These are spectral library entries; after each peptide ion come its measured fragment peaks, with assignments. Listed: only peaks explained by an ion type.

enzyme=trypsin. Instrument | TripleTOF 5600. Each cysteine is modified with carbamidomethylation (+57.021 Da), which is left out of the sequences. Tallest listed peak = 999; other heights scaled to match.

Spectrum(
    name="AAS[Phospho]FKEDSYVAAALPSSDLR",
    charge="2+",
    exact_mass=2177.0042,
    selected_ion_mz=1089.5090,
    mz=[288.201, 559.283, 674.341, 787.421, 858.465, 929.495, 934.958, 969.493, 1000.544, 1040.517, 1080.509, 1099.610, 1262.671, 1293.608, 1320.517, 1349.717, 1391.561, 1406.687, 1464.723, 1504.675, 1593.762, 1890.770],
    relInt=[112, 27, 352, 108, 94, 76, 40, 49, 116, 999, 103, 161, 40, 125, 27, 85, 27, 107, 98, 165, 72, 27],
    label=["y2", "y5-H2O", "y6", "y7", "y8", "y9", "y17^2", "y18-H3PO4^2", "y10", "prec-H3PO4^2", "prec-H2O^2", "y11", "y12", "b13-H3PO4", "b12", "y13", "b13", "b14-H3PO4", "y14", "b14", "y15", "b18"]
)
Certainty: confident, 99%

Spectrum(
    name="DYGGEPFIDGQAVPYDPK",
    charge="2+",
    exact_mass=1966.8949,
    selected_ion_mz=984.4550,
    mz=[129.101, 226.155, 244.092, 244.165, 245.129, 251.101, 279.102, 336.119, 359.195, 393.140, 473.241, 494.191, 522.184, 619.307, 658.320, 718.378, 723.869, 766.304, 789.423, 879.388, 917.463, 974.495, 994.411, 1071.525, 1089.523, 1202.614, 1232.518, 1250.542, 1332.560, 1349.600, 1446.729, 1724.740],
    relInt=[11, 11, 13, 221, 26, 21, 27, 30, 28, 28, 65, 34, 167, 999, 24, 58, 114, 30, 31, 86, 19, 74, 30, 15, 152, 60, 20, 63, 13, 640, 407, 122],
    label=["y1-H2O", "y2-H2O", "internal GGE", "y2", "internal PF", "a2", "b2", "b3", "y3", "b4", "internal PFID", "a5", "b5", "y5", "internal PFIDGQ", "y6", "y13^2", "b7", "y7", "b8", "y8", "y9", "b9", "y10-H2O", "y10", "y11", "b12-H2O", "b12", "b13-NH3", "b13", "y13", "b16"]
)
Certainty: confident, 99%

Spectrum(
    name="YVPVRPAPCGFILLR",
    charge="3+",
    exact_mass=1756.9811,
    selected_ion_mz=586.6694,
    mz=[120.081, 136.076, 175.118, 197.128, 235.144, 258.090, 263.140, 271.175, 315.111, 353.230, 365.128, 384.254, 401.290, 488.274, 514.375, 521.322, 699.897, 718.455, 975.542, 1143.640, 1495.861],
    relInt=[64, 337, 31, 31, 405, 43, 116, 37, 34, 113, 64, 31, 105, 31, 83, 169, 46, 156, 81, 214, 999],
    label=["imm. F", "imm. Y", "y1", "internal VP", "a2", "internal PC", "b2", "y2-NH3", "internal PCG", "internal PVR", "internal CGF", "y3-NH3", "y3", "y8^2", "y4", "internal PVRPA", "y12^2", "y6", "y8", "y10", "y13"]
)
Certainty: confident, 99%